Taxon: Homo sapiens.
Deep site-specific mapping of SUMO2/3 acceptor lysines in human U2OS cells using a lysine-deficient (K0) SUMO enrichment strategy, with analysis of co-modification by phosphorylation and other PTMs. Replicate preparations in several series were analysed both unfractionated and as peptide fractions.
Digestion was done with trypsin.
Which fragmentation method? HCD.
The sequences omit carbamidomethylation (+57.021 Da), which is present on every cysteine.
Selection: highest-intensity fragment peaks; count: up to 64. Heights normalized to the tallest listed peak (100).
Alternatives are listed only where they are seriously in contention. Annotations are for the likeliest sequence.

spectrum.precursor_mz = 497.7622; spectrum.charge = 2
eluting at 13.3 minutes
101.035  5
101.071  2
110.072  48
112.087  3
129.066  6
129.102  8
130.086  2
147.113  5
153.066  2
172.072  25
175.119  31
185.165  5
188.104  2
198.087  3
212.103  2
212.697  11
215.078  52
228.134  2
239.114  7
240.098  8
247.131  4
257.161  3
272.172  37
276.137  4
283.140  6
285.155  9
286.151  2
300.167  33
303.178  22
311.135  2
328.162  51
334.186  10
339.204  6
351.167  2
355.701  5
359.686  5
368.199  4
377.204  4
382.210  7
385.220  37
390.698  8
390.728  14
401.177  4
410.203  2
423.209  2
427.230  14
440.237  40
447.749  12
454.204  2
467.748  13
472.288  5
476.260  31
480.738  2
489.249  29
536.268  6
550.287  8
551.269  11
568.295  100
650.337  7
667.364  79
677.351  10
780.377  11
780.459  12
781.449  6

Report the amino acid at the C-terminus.
The residue is arginine (R).

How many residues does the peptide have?
Number of residues: 8.

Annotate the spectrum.
- y1 +R, 175.119
- y2 +Q, 303.178
- y3 +H, 440.237
- y4 +Q, 568.295
- y5 +V, 667.364
- y5++, 334.186
- y6++ +L, 390.728
- y7++ +N, 447.749
- b1 +[Carbamyl]-G, 101.035
- b2 +N, 215.078
- b3 +L, 328.162
- b4 +V, 427.230
- y2-NH3, 286.151
- y3-NH3, 423.209
- y4-H2O, 550.287
- y4-NH3, 551.269
- y4-NH3++, 276.137
- y5-NH3, 650.337
- y6-NH3++, 382.210
- b3-NH3, 311.135
- b4-NH3, 410.203
- a3, 300.167
- p-NH3++, 489.249
- NL internal, 228.134
- immonium Q, 101.071
- immonium H, 110.072
- immonium R-NH3, 112.087

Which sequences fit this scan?
- [Carbamyl]-GNLVQHQR, probability 0.99

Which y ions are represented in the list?
y1, y2, y3, y4, y5, y6 and y7.

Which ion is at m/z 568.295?
m/z 568.295 corresponds to y4, i.e. the last 4 residues (QHQR), charge 1+.

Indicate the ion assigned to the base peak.
m/z 568.295, ion y4, the last 4 residues (QHQR), charge 1+.

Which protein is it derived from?
Zinc finger protein 417 (ZNF417, Q8TAU3), residues 393 to 400.